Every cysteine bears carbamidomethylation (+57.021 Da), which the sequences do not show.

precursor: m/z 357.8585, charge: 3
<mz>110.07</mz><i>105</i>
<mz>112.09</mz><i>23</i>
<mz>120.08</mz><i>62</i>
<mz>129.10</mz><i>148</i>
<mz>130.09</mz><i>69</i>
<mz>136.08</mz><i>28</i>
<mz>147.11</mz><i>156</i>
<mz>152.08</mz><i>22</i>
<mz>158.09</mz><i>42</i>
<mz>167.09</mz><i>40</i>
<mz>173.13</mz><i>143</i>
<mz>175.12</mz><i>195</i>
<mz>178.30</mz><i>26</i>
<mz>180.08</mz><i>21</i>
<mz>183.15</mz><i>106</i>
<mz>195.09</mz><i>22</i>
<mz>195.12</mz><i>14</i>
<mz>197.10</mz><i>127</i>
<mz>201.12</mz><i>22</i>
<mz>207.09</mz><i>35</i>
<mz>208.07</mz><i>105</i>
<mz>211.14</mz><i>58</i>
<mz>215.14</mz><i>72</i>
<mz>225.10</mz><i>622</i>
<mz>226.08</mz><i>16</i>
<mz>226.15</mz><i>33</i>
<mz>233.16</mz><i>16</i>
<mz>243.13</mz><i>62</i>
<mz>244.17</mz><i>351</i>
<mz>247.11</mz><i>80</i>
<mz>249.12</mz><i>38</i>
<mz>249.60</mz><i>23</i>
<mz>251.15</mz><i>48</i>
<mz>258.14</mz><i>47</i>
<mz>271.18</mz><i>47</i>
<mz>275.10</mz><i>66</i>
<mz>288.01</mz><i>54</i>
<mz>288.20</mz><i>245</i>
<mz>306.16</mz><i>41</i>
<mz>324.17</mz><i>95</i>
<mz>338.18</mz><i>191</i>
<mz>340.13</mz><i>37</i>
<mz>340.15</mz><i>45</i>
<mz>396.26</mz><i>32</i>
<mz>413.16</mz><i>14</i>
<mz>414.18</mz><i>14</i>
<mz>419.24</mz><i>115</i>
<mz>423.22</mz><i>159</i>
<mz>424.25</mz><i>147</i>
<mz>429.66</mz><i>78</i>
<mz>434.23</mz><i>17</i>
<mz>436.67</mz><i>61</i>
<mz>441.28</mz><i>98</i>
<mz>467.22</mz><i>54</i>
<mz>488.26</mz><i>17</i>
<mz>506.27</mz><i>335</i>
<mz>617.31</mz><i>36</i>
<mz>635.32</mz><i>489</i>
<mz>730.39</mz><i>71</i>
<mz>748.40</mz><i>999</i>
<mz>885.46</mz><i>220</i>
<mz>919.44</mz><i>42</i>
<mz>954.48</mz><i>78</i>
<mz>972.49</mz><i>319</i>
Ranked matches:
- VSHLESMLR (secure)
Elemental formula: C45H78N14O14S | Monoisotopic mass: 1070.5543 Da | Bonds covered: 8 of 8 | Source protein: Signal-induced proliferation-associated protein 1 (SIPA1, Q96FS4) | Position in protein: 978-986 | Measured neutral mass: 1070.554 Da | Stretches of unproven order: none
Peak assignments: y6 at 748.40; internal SH at 225.10; y5 at 635.32; y4 at 506.27; y8 at 972.49; y2 at 288.20; y7 at 885.46; y1 at 175.12; internal SHL at 338.18; internal SH-28 at 197.10; y3 at 419.24; imm(H) at 110.07; b3 at 324.17; y8-18 at 954.48; internal LE-28 at 215.14; y6-18 at 730.39; internal LE at 243.13; internal SHLE at 467.22; internal HL at 251.15; y2-17 at 271.18; y1-17 at 158.09; b3-18 at 306.16; y5-18 at 617.31; internal SH-18 at 207.09; imm(R-17) at 112.09; y4-18 at 488.26; y7-18^2 at 434.23

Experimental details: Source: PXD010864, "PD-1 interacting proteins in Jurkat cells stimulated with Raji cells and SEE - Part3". Organism of origin: Homo sapiens. Sample conditions: strain: Jurkat T cells with Raji B cells; material: cell lysate; extract: Strep-Tactin affinity purification of PD-1 complexes. The proteins were cleaved with trypsin. The spectra were recorded on Orbitrap Fusion Lumos. The software merged each recognised isotope cluster into one peak at charge 1.